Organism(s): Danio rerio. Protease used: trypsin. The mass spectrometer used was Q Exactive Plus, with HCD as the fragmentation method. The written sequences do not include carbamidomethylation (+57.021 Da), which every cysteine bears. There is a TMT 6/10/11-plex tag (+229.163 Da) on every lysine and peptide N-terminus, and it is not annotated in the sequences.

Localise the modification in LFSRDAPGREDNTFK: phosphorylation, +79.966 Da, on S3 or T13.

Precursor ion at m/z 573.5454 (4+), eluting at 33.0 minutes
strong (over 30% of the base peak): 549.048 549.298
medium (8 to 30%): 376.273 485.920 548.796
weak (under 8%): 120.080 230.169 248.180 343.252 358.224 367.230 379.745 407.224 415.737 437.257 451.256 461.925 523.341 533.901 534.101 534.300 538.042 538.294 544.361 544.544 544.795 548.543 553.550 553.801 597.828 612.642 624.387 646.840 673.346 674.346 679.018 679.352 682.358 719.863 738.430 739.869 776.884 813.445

y9++ at 646.840, y10++ at 682.358 and y4 at 738.430 can be explained by S3 but not by T13. Site: S3. Peptide: LFS[Phospho]RDAPGREDNTFK.

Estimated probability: 0.99
Fragment ions: 120.080 [imm. F]; 230.169 [tag ion]; 343.252 [b1]; 358.224 [b4-H3PO4++]; 376.273 [y1]; 415.737 [b5-H3PO4++]; 451.256 [b6-H3PO4++]; 523.341 [y2]; 549.048 [precursor-H3PO4++++]; 549.298 [precursor-H3PO4++++ isotope]; 624.387 [y3]; 646.840 [y9++]; 673.346 [y10-H2O++]; 682.358 [y10++]; 738.430 [y4]; 739.869 [y11++]